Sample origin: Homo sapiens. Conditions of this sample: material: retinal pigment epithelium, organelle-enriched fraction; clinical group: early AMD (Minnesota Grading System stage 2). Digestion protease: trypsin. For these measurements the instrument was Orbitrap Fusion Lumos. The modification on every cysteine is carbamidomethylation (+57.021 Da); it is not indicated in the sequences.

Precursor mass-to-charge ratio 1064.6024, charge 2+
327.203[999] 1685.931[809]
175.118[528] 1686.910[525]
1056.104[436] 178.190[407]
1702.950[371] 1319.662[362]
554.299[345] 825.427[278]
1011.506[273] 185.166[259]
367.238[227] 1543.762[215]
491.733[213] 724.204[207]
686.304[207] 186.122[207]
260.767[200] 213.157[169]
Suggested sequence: VLNVPVAVIAGNRPNYLYR, probability 90%
Formula: C98H158N28O25
Theoretical neutral mass: 2127.1953 Da
Error: -2.4 ppm
Bond coverage: 5 of 18
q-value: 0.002
From protein: Protein O-linked-mannose beta-1,2-N-acetylglucosaminyltransferase 1 (POMGNT1, Q8WZA1)
Protein positions: 299-317
Taxon: Homo sapiens
Observed mass: 2127.190 Da
Residues whose order the peaks leave open: V1-L2, P5-R13, P14-Y18
Assignments:
327.203[999][b3] 1685.931[809][y15-NH3]
175.118[528][y1] 1686.910[525][n/a]
1056.104[436][precursor-NH3 2+] 178.190[407][n/a]
1702.950[371][y15] 1319.662[362][y11-NH3]
554.299[345][n/a] 825.427[278][y6]
1011.506[273][n/a] 185.166[259][a2]
367.238[227][internal VPVA] 1543.762[215][n/a]
491.733[213][n/a] 724.204[207][n/a]
686.304[207][n/a] 186.122[207][n/a]
260.767[200][n/a] 213.157[169][b2]